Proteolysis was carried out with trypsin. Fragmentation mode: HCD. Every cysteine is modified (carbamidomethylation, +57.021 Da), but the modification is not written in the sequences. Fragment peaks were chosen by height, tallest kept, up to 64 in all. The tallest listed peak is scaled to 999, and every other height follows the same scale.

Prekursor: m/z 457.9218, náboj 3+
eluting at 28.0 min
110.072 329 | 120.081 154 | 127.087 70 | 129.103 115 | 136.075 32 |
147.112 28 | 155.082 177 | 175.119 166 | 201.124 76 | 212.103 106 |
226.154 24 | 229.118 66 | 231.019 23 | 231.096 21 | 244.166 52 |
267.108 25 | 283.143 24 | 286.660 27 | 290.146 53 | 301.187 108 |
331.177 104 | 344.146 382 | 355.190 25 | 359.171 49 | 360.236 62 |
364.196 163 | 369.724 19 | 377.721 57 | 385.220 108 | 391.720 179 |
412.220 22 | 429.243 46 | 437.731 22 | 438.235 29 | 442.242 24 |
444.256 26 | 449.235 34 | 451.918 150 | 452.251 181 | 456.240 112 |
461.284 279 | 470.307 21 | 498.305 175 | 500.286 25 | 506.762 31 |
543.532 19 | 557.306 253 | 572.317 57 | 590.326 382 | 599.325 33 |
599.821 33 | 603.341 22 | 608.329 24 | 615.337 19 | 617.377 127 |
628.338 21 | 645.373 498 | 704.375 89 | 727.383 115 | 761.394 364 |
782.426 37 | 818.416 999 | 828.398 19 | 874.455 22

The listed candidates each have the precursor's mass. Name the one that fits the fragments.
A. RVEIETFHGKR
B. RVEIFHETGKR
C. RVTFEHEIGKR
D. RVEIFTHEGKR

B: RVEIFHETGKR.

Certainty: almost certain
Explained peaks: y1+ 175.119, y3+ 360.236, y4+ 461.284, y5+ 590.326, y6+ 727.383, y6++ 364.196, y7+ 874.455, y7++ 437.731, y10++ 608.329, b3+ 385.220, b4+ 498.305, b5+ 645.373, b6+ 782.426, b6++ 391.720, b7++ 456.240, b8++ 506.762, b10++ 599.325, y4-NH3+ 444.256, y5-H2O+ 572.317, y5-H2O++ 286.660, y6-H2O++ 355.190, a4+ 470.307, a5+ 617.377, parent-H2O+++ 451.918, parent-NH3+++ 452.251, VE-CO internal 201.124, VE internal 229.118, ET internal 231.096, HE internal 267.108, imm. H 110.072, imm. F 120.081, b10++ M+1 599.821